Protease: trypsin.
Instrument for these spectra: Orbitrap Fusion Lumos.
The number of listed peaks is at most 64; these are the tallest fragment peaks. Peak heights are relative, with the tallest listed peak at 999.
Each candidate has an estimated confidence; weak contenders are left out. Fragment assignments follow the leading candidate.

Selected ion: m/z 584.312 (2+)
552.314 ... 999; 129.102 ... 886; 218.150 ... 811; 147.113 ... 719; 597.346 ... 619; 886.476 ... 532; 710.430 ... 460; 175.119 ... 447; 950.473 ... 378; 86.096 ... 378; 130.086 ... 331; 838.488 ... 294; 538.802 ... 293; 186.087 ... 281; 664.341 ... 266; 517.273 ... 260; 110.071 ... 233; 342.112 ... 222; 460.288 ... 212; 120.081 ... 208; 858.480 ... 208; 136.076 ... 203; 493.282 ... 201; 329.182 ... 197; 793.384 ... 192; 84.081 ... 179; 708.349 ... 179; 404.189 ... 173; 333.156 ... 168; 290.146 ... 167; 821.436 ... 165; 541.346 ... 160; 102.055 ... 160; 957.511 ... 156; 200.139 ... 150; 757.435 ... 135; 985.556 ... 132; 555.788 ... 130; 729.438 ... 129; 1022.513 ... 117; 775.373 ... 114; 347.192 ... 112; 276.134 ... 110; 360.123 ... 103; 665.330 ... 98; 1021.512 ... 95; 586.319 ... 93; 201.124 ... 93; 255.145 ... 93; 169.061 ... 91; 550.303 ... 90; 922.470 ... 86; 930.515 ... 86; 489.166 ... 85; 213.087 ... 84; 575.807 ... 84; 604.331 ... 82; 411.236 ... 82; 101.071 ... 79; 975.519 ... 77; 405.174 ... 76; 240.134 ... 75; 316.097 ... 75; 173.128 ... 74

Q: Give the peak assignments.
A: immonium K-NH3 at 84.081, immonium L/I at 86.096, immonium E at 102.055, immonium F at 120.081, y1-H2O at 129.102, y1-NH3 at 130.086, y1 at 147.113, y2-H2O at 200.139, y2-NH3 at 201.124, y2 at 218.150, y3-H2O at 329.182, y3 at 347.192, p-CH4SO²⁺ at 552.314, y6-H2O at 586.319, y6 at 604.331, b6 at 708.349, b7-CH4SO at 757.435, b7 at 821.436, b8-CH4SO at 886.476, b8 at 950.473, b9-CH4SO at 957.511, b9 at 1021.512, b9+i at 1022.513

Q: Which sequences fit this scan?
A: M(+15.99)RFLGSIEAK - almost certain, 99%

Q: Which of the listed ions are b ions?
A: b6, b7, b8 and b9.

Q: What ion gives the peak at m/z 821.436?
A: The identity of the m/z 821.436 peak is b7: the first 7 residues (MRFLGSI), charge 1+.

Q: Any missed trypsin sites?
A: Yes, 1: after R2.

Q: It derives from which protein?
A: Transcriptional regulator MraZ (mraZ, A0A2M8TW90), residues 1 to 10.